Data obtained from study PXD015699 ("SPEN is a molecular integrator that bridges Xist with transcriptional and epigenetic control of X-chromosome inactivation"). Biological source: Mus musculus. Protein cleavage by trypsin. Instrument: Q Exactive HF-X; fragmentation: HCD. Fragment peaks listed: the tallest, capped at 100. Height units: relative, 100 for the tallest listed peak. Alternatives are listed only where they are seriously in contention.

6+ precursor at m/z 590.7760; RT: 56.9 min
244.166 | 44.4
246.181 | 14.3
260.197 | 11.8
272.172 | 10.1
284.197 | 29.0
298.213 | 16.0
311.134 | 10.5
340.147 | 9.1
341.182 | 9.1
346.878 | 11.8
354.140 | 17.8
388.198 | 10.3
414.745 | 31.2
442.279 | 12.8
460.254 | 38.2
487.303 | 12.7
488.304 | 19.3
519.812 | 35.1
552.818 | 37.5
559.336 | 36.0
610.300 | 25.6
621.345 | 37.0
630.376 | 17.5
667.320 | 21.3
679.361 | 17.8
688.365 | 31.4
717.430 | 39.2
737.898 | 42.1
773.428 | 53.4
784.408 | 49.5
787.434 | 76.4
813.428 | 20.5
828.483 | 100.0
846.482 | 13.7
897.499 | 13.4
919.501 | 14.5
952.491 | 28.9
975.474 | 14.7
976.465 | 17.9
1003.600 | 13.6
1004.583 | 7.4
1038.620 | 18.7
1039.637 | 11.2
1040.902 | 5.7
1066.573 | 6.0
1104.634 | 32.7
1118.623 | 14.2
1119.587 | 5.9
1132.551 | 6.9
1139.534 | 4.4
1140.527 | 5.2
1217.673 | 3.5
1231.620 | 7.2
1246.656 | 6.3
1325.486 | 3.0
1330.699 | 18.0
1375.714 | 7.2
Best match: SHETDGGSAHGDEEDDGPHFEPVVPLPDKIEVK (0.60)
Fragment annotation:
m/z 246.181: y2
m/z 341.182: internal PDK
m/z 346.878: y9+++
m/z 354.140: b3
m/z 414.745: y7++
m/z 488.304: y4
m/z 519.812: y9++
m/z 828.483: y7
m/z 1038.620: y9